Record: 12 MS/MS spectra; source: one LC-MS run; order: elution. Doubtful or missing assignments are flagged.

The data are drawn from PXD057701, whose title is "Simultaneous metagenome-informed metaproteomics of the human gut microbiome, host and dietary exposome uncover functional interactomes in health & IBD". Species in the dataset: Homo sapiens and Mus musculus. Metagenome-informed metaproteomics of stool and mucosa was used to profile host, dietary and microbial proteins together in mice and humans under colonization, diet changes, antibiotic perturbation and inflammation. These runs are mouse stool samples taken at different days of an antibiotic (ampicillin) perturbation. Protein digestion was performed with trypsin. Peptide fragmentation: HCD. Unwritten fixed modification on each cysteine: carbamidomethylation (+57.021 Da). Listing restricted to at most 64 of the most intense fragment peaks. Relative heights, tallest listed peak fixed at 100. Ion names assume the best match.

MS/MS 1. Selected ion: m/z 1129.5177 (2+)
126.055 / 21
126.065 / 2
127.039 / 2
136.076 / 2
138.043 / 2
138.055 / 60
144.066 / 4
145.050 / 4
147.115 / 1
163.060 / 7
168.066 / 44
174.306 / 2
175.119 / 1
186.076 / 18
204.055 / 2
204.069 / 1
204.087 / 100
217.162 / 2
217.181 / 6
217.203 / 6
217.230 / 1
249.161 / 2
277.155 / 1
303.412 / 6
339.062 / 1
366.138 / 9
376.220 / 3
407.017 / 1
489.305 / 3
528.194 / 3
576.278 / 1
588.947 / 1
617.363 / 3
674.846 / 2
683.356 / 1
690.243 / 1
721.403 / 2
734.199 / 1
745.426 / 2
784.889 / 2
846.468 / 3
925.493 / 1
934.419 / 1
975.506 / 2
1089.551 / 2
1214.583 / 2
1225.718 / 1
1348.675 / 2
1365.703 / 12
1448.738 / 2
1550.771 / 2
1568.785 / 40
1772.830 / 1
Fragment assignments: 147.115 [y1+]; 376.220 [y3+]; 489.305 [y4+]; 617.363 [y5+]; 745.426 [y6+]; 846.468 [y7+]; 975.506 [y8+]; 1089.551 [y9+]; 277.155 [b2+]; 249.161 [a2+]; 138.055 [HexNAc fragment]; 144.066 [HexNAc fragment]; 168.066 [HexNAc-2H2O]; 186.076 [HexNAc-H2O]; 204.087 [HexNAc]; 366.138 [HexHexNAc]; 528.194 [Hex2HexNAc]; 683.356 [Y0++]; 784.889 [Y1++]; 1365.703 [Y0+]; 1568.785 [Y1+]; 136.076 [immonium Y]
Proposed peptide: YLN[+892.3172]ETQQLTQK, 90%
Measured neutral mass: 2257.021 Da
Stretches of unproven order: Y1-L2, T9-Q10

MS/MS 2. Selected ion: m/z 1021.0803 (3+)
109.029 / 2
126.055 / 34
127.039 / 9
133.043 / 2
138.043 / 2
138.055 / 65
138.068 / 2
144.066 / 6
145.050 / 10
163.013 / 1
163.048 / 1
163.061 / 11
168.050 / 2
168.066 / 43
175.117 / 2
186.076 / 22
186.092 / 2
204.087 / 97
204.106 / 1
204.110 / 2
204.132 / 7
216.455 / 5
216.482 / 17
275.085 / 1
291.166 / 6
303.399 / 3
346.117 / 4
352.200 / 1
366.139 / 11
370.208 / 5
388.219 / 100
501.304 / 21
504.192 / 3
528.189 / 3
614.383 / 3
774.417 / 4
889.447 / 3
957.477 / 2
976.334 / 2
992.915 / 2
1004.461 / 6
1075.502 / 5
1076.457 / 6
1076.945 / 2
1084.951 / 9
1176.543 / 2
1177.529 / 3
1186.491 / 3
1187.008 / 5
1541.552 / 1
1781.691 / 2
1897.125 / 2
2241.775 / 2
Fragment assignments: 204.132 [y2+]; 291.166 [y3+]; 388.219 [y4+]; 501.304 [y5+]; 614.383 [y6+]; 774.417 [y7+]; 889.447 [y8+]; 1004.461 [y9+]; 1075.502 [y10+]; 1176.543 [y11+]; 346.117 [b3+]; 504.192 [b5+]; 1781.691 [b16+]; 370.208 [y4-H2O+]; 976.334 [b9-NH3+]; 138.055 [HexNAc fragment]; 144.066 [HexNAc fragment]; 168.066 [HexNAc-2H2O]; 186.076 [HexNAc-H2O]; 204.087 [HexNAc]; 366.139 [HexHexNAc]; 528.189 [Hex2HexNAc]; 1084.951 [Y0++]; 1186.491 [Y1++]; 133.043 [immonium C(cam)]
Proposed peptide: GQCGTCTN[+892.3172]NTADDCILPSGK, 90%
Measured neutral mass: 3060.219 Da
Stretches of unproven order: G1-C3, G4-T5, C6-N9, G19-K20

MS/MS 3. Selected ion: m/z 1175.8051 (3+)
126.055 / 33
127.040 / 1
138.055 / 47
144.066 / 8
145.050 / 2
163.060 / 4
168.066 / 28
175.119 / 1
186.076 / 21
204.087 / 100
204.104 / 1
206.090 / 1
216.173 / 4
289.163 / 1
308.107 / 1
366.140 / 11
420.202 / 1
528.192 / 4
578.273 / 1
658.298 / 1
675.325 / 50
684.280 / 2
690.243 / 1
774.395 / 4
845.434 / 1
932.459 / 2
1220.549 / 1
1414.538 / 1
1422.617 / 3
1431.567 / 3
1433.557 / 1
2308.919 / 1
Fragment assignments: no ion series assigned
Proposed peptide: unknown
Measured neutral mass: 3524.393 Da

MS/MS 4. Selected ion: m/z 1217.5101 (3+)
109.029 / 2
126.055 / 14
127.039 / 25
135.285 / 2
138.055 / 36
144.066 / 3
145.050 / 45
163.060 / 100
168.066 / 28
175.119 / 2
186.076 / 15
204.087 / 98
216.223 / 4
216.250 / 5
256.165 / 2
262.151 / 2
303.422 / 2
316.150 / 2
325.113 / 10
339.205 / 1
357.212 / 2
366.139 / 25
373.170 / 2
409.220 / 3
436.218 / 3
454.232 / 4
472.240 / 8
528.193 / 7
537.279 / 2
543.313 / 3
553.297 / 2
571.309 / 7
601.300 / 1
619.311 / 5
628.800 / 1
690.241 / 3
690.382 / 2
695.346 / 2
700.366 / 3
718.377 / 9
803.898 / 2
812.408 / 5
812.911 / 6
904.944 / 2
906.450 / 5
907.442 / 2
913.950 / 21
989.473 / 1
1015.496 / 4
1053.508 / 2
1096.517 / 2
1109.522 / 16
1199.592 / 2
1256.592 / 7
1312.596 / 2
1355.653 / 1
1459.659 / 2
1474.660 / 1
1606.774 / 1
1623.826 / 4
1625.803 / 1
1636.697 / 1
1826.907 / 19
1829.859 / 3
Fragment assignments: 175.119 [y1+]; 262.151 [y2+]; 409.220 [y3+]; 537.279 [y4+]; 695.346 [y6+]; 906.450 [y8+]; 1053.508 [y9+]; 256.165 [b3+]; 357.212 [b4+]; 472.240 [b5+]; 571.309 [b6+]; 718.377 [b7+]; 339.205 [b4-H2O+]; 454.232 [b5-H2O+]; 553.297 [b6-H2O+]; 700.366 [b7-H2O+]; 543.313 [a6+]; 690.382 [a7+]; 138.055 [HexNAc fragment]; 144.066 [HexNAc fragment]; 168.066 [HexNAc-2H2O]; 186.076 [HexNAc-H2O]; 204.087 [HexNAc]; 366.139 [HexHexNAc]; 528.193 [Hex2HexNAc]; 812.408 [Y0++]; 913.950 [Y1++]; 1015.496 [Y2++]; 1096.517 [Y3++]; 1623.826 [Y0+]; 1826.907 [Y1+]; 316.150 [int(VTD)]; 373.170 [int(GVTD)]; 812.911 [Y0++ isotope]
Proposed peptide: VGVTDVFPN[+2026.6870]GTQFSR, 90%
Measured neutral mass: 3649.508 Da
Stretches of unproven order: V1-V3, P8-N9, G10-T11

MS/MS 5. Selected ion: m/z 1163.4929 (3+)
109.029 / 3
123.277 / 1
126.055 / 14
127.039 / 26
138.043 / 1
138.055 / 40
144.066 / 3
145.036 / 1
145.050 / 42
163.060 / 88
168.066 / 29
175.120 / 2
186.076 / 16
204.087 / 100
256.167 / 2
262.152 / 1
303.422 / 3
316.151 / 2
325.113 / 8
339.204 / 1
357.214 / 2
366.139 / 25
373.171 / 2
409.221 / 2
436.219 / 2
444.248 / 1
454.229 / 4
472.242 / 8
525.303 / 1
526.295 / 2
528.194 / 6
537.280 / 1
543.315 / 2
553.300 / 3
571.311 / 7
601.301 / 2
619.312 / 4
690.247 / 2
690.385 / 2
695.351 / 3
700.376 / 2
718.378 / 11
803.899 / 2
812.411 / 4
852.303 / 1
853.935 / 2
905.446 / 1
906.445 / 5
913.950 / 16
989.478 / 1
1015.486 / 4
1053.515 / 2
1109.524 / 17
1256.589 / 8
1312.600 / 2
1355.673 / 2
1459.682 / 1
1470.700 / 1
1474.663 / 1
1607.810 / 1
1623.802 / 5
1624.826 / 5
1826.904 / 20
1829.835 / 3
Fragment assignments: 175.120 [y1+]; 262.152 [y2+]; 409.221 [y3+]; 537.280 [y4+]; 695.351 [y6+]; 906.445 [y8+]; 1053.515 [y9+]; 256.167 [b3+]; 357.214 [b4+]; 472.242 [b5+]; 571.311 [b6+]; 718.378 [b7+]; 339.204 [b4-H2O+]; 454.229 [b5-H2O+]; 553.300 [b6-H2O+]; 444.248 [a5+]; 543.315 [a6+]; 690.385 [a7+]; 138.055 [HexNAc fragment]; 144.066 [HexNAc fragment]; 168.066 [HexNAc-2H2O]; 186.076 [HexNAc-H2O]; 204.087 [HexNAc]; 366.139 [HexHexNAc]; 528.194 [Hex2HexNAc]; 812.411 [Y0++]; 913.950 [Y1++]; 1015.486 [Y2++]; 1826.904 [Y1+]; 316.151 [int(VTD)]; 373.171 [int(GVTD)]
Proposed peptide: VGVTDVFPN[+1864.6342]GTQFSR, 90%
Measured neutral mass: 3487.457 Da
Stretches of unproven order: V1-V3, P8-N9, G10-T11

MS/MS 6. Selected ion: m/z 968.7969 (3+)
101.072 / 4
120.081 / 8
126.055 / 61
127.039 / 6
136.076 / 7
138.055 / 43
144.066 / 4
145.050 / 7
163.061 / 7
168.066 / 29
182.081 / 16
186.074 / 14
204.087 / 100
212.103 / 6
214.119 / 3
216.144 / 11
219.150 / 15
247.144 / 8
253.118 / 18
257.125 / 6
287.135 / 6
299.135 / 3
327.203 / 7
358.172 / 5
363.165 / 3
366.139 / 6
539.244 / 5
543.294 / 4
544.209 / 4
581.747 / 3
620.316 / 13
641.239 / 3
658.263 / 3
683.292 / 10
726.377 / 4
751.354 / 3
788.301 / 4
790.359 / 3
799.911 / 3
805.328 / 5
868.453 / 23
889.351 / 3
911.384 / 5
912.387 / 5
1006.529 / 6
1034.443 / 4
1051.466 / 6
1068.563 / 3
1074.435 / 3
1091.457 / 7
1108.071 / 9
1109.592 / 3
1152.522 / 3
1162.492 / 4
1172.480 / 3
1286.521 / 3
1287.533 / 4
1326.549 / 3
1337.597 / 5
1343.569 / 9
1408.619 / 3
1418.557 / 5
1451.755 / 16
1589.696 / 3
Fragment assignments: 868.453 [y8+]; 1068.563 [y10+]; 1451.755 [y14+]; 726.377 [y14++]; 799.911 [y15++]; 214.119 [b2+]; 327.203 [b3+]; 543.294 [b5-H2O+]; 138.055 [HexNAc fragment]; 144.066 [HexNAc fragment]; 168.066 [HexNAc-2H2O]; 186.074 [HexNAc-H2O]; 204.087 [HexNAc]; 366.139 [HexHexNAc]; 1006.529 [Y0++]; 1108.071 [Y1++]; 287.135 [int(SAQ)]; 101.072 [immonium Q]; 120.081 [immonium F]
Proposed peptide: VN[+892.3172]LSFPSAQSLPASDTHLK, 90%
Measured neutral mass: 2903.369 Da
Stretches of unproven order: V1-N2, P6-Q9, S10-L11, P12-K19

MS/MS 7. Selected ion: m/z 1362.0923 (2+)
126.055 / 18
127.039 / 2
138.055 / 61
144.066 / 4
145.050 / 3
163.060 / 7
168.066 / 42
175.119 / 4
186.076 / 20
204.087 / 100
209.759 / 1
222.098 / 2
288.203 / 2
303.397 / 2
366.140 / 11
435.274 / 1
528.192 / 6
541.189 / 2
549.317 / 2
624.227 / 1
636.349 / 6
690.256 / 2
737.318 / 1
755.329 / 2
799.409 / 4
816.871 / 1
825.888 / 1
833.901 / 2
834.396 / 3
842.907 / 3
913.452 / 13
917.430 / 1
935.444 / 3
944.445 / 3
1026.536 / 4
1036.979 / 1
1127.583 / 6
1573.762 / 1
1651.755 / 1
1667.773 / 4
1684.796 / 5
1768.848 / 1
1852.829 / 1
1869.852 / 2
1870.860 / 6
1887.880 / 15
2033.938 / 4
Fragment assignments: 175.119 [y1+]; 288.203 [y2+]; 435.274 [y3+]; 549.317 [y4+]; 636.349 [y5+]; 799.409 [y6+]; 913.452 [y7+]; 1026.536 [y8+]; 1127.583 [y9+]; 541.189 [b5-NH3+]; 138.055 [HexNAc fragment]; 144.066 [HexNAc fragment]; 168.066 [HexNAc-2H2O]; 186.076 [HexNAc-H2O]; 204.087 [HexNAc]; 366.140 [HexHexNAc]; 528.192 [Hex2HexNAc]; 842.907 [Y0++]; 944.445 [Y1++]; 1684.796 [Y0+]; 1887.880 [Y1+]; 2033.938 [Y1+Fuc+]
Proposed peptide: QADNETINYSNFLR plus an N-glycan of composition HexNAc2Hex3Fuc1 (+1038.375 Da), site not determined, 90%
Measured neutral mass: 2722.170 Da

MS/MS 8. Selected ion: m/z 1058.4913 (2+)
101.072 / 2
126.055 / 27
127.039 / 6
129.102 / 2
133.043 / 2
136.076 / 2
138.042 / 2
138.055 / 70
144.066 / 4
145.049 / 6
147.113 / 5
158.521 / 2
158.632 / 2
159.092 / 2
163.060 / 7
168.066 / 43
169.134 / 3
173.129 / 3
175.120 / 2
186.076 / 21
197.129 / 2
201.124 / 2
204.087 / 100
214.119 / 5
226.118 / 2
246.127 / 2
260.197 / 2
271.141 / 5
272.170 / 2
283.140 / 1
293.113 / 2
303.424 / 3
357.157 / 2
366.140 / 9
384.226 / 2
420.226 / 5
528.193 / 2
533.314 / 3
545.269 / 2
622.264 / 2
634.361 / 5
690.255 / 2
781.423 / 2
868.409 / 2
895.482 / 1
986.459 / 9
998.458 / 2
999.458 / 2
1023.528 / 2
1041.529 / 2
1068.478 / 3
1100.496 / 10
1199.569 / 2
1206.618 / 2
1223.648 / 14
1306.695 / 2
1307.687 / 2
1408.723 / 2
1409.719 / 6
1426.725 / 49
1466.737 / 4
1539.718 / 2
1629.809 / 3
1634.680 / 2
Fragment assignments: 147.113 [y1+]; 260.197 [y2+]; 420.226 [y3+]; 533.314 [y4+]; 634.361 [y5+]; 781.423 [y6+]; 895.482 [y7+]; 1023.528 [y8+]; 201.124 [b2+]; 129.102 [y1-H2O+]; 173.129 [a2+]; 138.055 [HexNAc fragment]; 144.066 [HexNAc fragment]; 168.066 [HexNAc-2H2O]; 186.076 [HexNAc-H2O]; 204.087 [HexNAc]; 366.140 [HexHexNAc]; 528.193 [Hex2HexNAc]; 1223.648 [Y0+]; 1426.725 [Y1+]; 1629.809 [Y2+]; 101.072 [immonium Q]; 133.043 [immonium C(cam)]
Proposed peptide: SLQN[+892.3172]FTLCIK, 90%
Measured neutral mass: 2114.968 Da
Stretches of unproven order: S1-L2

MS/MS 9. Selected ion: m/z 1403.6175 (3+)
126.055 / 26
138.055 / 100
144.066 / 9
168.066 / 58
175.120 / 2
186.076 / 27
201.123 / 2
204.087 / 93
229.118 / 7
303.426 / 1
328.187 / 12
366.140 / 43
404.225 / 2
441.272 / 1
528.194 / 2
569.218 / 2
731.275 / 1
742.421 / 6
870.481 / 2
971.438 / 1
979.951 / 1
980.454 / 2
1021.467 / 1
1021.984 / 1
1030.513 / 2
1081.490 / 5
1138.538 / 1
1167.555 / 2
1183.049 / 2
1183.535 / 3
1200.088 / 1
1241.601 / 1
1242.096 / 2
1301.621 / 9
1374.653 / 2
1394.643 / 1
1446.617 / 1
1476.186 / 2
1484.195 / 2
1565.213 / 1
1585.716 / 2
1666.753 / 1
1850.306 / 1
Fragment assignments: 175.120 [y1+]; 404.225 [y3+]; 742.421 [y6+]; 870.481 [y7+]; 1030.513 [y8+]; 979.951 [y16++]; 229.118 [b2+]; 328.187 [b3+]; 441.272 [b4+]; 971.438 [y16-NH3++]; 201.123 [a2+]; 138.055 [HexNAc fragment]; 144.066 [HexNAc fragment]; 168.066 [HexNAc-2H2O]; 186.076 [HexNAc-H2O]; 204.087 [HexNAc]; 366.140 [HexHexNAc]; 528.194 [Hex2HexNAc]; 1200.088 [Y0++]; 1301.621 [Y1++]; 1374.653 [Y1+Fuc++]; 1476.186 [Y2+Fuc++]; 1484.195 [Y3++]; 1565.213 [Y4++]; 980.454 [y16++ isotope]
Proposed peptide: DLVIPGWN[+1809.6661]SSYHCQPQITQR, 90%
Measured neutral mass: 4207.831 Da
Stretches of unproven order: D1-L2, P5-H12, P15-I17, T18-Q19

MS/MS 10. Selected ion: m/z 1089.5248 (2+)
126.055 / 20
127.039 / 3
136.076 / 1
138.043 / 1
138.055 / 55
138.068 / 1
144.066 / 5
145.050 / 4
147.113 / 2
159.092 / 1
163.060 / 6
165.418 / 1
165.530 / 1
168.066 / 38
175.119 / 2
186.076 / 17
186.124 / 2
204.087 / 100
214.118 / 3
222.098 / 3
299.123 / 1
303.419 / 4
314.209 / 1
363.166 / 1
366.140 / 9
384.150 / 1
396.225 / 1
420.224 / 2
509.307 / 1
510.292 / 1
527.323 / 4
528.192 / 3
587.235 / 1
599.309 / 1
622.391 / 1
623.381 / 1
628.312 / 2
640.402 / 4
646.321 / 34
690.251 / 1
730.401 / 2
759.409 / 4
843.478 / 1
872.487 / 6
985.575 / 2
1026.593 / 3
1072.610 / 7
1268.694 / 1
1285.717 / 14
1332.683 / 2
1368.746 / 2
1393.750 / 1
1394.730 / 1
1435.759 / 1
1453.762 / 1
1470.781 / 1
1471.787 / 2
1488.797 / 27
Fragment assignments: 147.113 [y1+]; 420.224 [y3+]; 646.321 [y5+]; 759.409 [y6+]; 872.487 [y7+]; 985.575 [y8+]; 1072.610 [y9+]; 214.118 [b2+]; 527.323 [b5+]; 640.402 [b6+]; 628.312 [y5-H2O+]; 396.225 [b4-H2O+]; 509.307 [b5-H2O+]; 510.292 [b5-NH3+]; 622.391 [b6-H2O+]; 623.381 [b6-NH3+]; 186.124 [a2+]; 138.055 [HexNAc fragment]; 144.066 [HexNAc fragment]; 168.066 [HexNAc-2H2O]; 186.076 [HexNAc-H2O]; 204.087 [HexNAc]; 366.140 [HexHexNAc]; 528.192 [Hex2HexNAc]; 1285.717 [Y0+]; 1488.797 [Y1+]; 314.209 [int(SIL)]; 159.092 [immonium W]
Proposed peptide: N[+892.3172]VSILIPESWK, 90%
Measured neutral mass: 2177.035 Da
Stretches of unproven order: N1-V2, P7-E8, S9-W10

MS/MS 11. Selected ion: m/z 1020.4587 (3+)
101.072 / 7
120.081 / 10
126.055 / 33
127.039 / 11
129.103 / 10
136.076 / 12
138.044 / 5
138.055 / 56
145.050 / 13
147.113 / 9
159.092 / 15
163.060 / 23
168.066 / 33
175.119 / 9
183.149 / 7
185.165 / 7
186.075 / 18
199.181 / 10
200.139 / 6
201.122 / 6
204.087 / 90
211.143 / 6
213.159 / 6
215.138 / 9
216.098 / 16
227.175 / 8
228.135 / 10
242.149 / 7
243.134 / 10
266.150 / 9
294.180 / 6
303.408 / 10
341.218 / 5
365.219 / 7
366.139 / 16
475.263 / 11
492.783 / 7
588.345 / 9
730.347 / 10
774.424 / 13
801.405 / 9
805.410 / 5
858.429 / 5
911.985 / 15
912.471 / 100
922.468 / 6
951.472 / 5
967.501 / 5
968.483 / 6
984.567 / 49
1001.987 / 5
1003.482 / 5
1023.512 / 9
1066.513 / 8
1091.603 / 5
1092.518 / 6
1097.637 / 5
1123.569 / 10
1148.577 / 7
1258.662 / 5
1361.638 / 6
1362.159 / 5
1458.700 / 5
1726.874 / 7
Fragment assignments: no ion series assigned
Proposed peptide: no reliable match
Measured neutral mass: 3058.354 Da

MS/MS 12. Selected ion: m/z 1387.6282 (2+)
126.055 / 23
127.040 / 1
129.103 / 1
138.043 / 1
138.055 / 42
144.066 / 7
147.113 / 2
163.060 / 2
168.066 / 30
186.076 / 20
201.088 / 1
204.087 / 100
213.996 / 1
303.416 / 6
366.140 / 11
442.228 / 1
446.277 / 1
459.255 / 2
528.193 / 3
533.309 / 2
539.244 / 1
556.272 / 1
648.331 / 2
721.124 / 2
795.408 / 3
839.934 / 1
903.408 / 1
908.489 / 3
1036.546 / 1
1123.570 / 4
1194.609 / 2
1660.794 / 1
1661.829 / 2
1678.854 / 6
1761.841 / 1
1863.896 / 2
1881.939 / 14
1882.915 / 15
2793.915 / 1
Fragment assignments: 147.113 [y1+]; 446.277 [y3+]; 533.309 [y4+]; 648.331 [y5+]; 795.408 [y6+]; 908.489 [y7+]; 1036.546 [y8+]; 1123.570 [y9+]; 1194.609 [y10+]; 201.088 [b2+]; 556.272 [b6+]; 129.103 [y1-H2O+]; 539.244 [b6-NH3+]; 138.055 [HexNAc fragment]; 144.066 [HexNAc fragment]; 168.066 [HexNAc-2H2O]; 186.076 [HexNAc-H2O]; 204.087 [HexNAc]; 366.140 [HexHexNAc]; 528.193 [Hex2HexNAc]; 839.934 [Y0++]; 1678.854 [Y0+]; 1881.939 [Y1+]
Proposed peptide: EALGN[+1095.3966]ASQLFDSWLK, 90%
Measured neutral mass: 2773.242 Da
Stretches of unproven order: E1-A2, L3-N5, W13-L14